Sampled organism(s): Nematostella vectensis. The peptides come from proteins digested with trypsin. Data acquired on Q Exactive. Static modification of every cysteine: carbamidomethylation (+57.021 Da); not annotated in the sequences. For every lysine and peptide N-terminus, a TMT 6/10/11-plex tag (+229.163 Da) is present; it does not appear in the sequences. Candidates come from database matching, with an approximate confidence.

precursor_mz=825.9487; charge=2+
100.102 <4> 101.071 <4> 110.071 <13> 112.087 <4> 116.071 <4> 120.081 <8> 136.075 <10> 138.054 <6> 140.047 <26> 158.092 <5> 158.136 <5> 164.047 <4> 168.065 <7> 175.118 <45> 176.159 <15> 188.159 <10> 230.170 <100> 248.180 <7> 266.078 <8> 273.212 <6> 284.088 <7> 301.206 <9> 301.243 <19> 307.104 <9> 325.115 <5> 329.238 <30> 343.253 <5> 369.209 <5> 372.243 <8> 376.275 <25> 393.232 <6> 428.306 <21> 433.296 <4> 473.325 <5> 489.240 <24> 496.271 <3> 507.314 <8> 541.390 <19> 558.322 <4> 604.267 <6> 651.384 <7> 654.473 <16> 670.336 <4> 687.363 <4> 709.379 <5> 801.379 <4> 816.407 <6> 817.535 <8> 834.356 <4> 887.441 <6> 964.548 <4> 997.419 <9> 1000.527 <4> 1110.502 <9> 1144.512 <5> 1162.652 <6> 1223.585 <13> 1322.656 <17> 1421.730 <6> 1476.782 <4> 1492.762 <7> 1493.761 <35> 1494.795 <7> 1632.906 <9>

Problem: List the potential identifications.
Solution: VVLLYTEDQADR (0.99)

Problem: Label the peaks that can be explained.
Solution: y1 at 175.118, y4 at 489.240, y5 at 604.267, y7 at 834.356, y8 at 997.419, y9 at 1110.502, y10 at 1223.585, y11 at 1322.656, b1 at 329.238, b2 at 428.306, b3 at 541.390, b4 at 654.473, b5 at 817.535, b8 at 1162.652, b11 at 1476.782, y1-NH3 at 158.092, a1 at 301.243, imm Q at 101.071, imm R-NH3 at 112.087, imm Y at 136.075, cleaved tag at 230.170

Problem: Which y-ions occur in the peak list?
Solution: y1, y4, y5, y7, y8, y9, y10 and y11.

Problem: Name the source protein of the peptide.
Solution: Uncharacterized protein (NEMVEDRAFT_v1g247415, A7SU40), residues 10 to 21.

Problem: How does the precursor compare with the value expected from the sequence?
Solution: The theoretical m/z is 825.9486, which gives an error of +0.1 ppm.